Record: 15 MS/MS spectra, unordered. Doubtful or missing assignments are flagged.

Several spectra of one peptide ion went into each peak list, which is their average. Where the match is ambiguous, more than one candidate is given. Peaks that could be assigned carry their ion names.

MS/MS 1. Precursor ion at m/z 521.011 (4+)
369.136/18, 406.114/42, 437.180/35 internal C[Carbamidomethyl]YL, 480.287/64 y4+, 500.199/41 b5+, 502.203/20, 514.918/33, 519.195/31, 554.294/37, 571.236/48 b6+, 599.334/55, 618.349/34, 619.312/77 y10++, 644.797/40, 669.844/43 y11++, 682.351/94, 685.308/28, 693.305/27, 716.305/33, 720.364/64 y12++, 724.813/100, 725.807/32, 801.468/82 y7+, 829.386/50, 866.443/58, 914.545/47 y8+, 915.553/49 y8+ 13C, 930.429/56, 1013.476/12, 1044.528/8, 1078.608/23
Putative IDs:
- NAEQGAATTC[Carbamidomethyl]YLALHPHVK (high)
Monoisotopic mass: 2080.0160 Da

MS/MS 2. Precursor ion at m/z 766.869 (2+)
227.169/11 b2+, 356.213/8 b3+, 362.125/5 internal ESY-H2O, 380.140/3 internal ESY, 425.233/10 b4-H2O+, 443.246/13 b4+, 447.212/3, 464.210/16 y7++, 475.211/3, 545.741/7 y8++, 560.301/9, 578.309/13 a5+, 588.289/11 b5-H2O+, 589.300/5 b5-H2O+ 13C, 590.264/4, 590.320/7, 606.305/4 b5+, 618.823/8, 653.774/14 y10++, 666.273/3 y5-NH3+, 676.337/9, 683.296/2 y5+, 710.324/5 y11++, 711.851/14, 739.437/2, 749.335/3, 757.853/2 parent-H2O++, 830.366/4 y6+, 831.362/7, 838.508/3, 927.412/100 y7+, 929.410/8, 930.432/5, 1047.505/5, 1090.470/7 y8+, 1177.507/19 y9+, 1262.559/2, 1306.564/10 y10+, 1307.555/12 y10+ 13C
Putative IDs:
- LIESYPFNC[Carbamidomethyl]HPR (very high)
Monoisotopic mass: 1531.7242 Da

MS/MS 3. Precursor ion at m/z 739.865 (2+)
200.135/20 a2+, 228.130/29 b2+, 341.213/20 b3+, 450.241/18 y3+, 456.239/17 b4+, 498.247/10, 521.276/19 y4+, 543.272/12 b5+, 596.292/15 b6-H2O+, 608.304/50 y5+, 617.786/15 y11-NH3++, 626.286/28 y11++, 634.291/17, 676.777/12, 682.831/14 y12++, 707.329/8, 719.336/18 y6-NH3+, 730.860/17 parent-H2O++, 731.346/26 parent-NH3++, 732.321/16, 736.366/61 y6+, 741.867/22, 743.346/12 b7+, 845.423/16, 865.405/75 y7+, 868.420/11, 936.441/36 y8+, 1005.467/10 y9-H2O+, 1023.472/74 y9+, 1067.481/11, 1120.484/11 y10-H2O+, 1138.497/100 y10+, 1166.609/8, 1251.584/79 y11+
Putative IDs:
- NILDSAEQSAFQR (very high)
Monoisotopic mass: 1477.7161 Da

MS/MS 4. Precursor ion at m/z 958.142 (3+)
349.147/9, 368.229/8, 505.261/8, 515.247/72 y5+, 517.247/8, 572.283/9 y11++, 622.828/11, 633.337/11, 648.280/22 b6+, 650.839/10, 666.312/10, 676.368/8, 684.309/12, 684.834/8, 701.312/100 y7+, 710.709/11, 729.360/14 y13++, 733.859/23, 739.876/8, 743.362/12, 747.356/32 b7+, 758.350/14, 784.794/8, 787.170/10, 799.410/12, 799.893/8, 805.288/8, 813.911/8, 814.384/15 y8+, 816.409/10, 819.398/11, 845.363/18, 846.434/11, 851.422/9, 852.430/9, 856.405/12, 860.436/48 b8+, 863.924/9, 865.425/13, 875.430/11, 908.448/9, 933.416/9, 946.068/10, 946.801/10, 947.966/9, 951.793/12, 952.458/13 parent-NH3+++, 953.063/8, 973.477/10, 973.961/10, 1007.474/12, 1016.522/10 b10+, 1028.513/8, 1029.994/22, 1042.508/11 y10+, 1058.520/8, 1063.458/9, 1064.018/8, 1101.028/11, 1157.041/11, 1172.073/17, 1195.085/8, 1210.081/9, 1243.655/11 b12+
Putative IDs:
- LQDAGYVIVGNIGDQWTDLLGEPEGGR (high)
Monoisotopic mass: 2871.4039 Da

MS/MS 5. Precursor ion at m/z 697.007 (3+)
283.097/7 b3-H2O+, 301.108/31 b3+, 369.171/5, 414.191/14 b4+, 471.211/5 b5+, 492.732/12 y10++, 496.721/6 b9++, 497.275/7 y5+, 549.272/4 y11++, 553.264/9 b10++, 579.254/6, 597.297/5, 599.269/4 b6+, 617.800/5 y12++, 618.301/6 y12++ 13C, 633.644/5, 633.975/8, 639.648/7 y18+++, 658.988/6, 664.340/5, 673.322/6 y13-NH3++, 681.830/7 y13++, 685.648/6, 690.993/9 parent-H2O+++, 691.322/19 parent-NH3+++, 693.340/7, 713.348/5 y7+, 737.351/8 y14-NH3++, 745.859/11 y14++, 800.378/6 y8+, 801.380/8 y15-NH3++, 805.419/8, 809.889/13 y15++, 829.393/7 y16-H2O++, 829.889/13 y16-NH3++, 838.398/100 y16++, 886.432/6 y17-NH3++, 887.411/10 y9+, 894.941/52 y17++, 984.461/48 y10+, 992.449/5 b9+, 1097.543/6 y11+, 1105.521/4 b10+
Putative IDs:
- N[Deamidated]GQLGQQQHLPSSTDGHGVK (high)
Monoisotopic mass: 2087.9984 Da

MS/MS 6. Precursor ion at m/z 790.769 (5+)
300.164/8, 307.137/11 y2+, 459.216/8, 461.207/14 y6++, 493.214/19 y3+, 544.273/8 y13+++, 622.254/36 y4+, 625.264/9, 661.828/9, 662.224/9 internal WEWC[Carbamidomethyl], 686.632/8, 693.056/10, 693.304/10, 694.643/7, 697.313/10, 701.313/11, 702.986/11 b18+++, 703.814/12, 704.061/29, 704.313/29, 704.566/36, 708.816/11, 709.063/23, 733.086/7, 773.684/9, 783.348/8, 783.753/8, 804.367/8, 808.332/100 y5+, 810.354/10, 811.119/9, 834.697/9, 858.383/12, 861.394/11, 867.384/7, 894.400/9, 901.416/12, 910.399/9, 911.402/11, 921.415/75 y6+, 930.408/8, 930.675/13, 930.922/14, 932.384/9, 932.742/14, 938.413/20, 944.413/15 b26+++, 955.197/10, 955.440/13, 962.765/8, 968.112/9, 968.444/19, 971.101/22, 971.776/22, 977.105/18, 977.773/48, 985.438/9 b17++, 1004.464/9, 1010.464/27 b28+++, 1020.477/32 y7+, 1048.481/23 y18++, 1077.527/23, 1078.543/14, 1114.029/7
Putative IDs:
- MVNNIHLN[Deamidated]FDAFHGDKDHGGVHDGTTVVLWEWC[Carbamidomethyl]K (very low)
- MVNN[Deamidated]IHLNFDAFHGDKDHGGVHDGTTVVLWEWC[Carbamidomethyl]K (very low)
- MVN[Deamidated]NIHLNFDAFHGDKDHGGVHDGTTVVLWEWC[Carbamidomethyl]K (very low)
The doubt is over which residue is modified.

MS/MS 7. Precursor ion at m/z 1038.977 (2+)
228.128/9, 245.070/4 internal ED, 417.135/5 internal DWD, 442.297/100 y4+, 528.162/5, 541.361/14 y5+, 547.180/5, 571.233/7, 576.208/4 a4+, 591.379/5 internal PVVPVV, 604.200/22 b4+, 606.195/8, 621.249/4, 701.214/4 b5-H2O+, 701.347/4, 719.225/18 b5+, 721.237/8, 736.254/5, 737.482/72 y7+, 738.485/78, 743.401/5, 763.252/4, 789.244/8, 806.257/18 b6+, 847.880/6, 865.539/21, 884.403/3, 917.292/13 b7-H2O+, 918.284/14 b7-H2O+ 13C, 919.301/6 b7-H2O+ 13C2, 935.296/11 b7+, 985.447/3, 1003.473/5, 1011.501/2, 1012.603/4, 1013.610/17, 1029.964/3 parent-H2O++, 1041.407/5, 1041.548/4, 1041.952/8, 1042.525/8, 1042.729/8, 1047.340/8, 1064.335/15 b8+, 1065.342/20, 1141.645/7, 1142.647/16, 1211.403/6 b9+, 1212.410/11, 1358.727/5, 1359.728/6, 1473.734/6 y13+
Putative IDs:
- [Acetyl]-MEDWDSEEFQ[Deamidated]PVVPVVK (very high)
Monoisotopic mass: 2075.9398 Da

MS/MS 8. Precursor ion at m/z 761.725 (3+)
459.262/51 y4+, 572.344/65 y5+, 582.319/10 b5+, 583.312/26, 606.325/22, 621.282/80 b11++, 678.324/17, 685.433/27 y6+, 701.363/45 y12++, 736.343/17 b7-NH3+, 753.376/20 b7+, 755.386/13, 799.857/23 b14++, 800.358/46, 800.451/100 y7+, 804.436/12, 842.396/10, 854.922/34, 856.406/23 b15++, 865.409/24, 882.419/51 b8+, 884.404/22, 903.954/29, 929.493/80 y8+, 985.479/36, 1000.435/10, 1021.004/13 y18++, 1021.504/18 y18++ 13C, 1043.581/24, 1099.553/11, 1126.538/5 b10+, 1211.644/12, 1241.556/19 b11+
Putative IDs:
- NKPELGNEPFDIEDLINIGR (very high)
Monoisotopic mass: 2282.1543 Da

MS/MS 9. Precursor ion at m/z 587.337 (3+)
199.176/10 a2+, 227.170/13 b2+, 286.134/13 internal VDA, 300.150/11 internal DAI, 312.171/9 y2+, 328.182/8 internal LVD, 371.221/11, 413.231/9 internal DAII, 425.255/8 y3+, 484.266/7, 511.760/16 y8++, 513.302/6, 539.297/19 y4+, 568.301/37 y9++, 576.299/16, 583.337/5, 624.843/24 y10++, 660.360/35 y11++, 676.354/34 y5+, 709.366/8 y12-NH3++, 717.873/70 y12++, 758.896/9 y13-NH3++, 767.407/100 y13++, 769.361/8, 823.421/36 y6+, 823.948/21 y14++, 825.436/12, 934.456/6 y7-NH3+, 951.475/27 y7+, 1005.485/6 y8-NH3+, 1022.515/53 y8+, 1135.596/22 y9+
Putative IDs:
- LLVDAIIAQFHNIHR (very high)
Monoisotopic mass: 1758.9893 Da

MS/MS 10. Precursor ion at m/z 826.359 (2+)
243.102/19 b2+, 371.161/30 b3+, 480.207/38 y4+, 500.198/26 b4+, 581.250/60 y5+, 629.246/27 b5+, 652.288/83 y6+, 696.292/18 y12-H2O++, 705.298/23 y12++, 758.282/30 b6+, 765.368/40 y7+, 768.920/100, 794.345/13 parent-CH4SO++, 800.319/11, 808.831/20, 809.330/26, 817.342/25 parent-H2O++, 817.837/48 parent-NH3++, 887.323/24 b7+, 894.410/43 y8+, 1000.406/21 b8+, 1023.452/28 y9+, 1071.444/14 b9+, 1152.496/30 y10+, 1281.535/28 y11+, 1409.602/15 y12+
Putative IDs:
- NQQEEEELATGM[Oxidation]EK (very high)
Monoisotopic mass: 1650.7043 Da

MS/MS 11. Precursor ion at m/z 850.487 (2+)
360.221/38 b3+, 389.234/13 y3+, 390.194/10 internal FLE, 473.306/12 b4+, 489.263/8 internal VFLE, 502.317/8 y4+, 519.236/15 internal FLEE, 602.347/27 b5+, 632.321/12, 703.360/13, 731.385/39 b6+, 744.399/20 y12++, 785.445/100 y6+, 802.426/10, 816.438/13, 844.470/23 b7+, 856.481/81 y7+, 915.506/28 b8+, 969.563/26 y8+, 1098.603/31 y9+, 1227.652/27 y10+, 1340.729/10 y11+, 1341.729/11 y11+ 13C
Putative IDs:
- LVFLEELAPWIELK (very high)
Monoisotopic mass: 1698.9596 Da

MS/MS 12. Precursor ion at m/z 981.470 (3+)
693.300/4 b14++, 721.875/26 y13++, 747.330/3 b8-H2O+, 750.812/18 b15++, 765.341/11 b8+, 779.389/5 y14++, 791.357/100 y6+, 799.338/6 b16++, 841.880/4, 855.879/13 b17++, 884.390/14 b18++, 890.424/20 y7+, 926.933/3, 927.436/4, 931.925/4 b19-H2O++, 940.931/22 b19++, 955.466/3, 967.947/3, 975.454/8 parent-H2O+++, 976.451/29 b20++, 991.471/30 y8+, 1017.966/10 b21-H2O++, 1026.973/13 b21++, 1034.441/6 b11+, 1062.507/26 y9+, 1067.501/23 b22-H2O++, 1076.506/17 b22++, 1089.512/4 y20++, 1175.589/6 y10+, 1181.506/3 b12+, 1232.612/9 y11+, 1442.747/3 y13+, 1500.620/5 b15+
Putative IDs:
- PAHLDGSSPGDFGFDPLGLATVPENFER (high)
Monoisotopic mass: 2941.3883 Da

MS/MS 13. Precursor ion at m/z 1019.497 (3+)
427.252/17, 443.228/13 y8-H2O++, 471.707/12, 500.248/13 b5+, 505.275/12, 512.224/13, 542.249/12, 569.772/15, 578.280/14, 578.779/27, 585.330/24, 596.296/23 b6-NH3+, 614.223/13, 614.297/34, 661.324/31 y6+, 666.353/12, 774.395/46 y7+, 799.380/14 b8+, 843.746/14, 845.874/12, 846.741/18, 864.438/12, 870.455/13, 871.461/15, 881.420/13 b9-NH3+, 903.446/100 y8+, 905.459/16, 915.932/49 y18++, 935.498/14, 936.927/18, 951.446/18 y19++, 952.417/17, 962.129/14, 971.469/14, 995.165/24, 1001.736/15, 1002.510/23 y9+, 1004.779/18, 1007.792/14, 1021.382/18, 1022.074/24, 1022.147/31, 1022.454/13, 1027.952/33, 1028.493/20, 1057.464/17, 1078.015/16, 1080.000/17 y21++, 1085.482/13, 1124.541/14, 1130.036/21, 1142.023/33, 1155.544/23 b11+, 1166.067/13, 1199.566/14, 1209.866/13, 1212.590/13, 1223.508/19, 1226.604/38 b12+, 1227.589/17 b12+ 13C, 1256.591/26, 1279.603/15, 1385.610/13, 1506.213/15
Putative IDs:
- LGSNQLDAVQEAPDGGSSSQLVELDLSGNR (high)
Monoisotopic mass: 3055.4694 Da

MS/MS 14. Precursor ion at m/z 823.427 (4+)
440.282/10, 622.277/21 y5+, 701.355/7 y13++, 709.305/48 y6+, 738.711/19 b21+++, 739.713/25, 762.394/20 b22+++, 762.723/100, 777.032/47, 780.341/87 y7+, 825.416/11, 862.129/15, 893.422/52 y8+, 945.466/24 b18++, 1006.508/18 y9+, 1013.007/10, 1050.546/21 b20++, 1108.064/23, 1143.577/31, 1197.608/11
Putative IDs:
- LLDVLSGHEGPVHGLMFSPINAILASSSWDK (high)
Monoisotopic mass: 3289.6805 Da

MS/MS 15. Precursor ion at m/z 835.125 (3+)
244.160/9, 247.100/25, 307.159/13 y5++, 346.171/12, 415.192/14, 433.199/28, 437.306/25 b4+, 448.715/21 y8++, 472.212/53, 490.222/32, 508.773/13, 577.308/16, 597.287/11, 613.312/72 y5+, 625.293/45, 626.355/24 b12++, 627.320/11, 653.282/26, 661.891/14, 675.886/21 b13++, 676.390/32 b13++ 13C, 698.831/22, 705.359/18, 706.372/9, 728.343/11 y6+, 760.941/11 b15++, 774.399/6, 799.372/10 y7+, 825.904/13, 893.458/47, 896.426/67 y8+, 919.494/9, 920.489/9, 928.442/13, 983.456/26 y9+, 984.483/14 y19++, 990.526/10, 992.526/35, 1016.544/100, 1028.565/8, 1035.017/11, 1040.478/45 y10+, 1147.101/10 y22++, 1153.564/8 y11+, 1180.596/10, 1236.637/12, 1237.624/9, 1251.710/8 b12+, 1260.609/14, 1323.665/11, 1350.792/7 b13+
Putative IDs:
- LPILVIFHGGGFVIGSPADPGFHR (high)
Monoisotopic mass: 2502.3536 Da

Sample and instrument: Source species: Zea mays. How were the ions fragmented? By CID.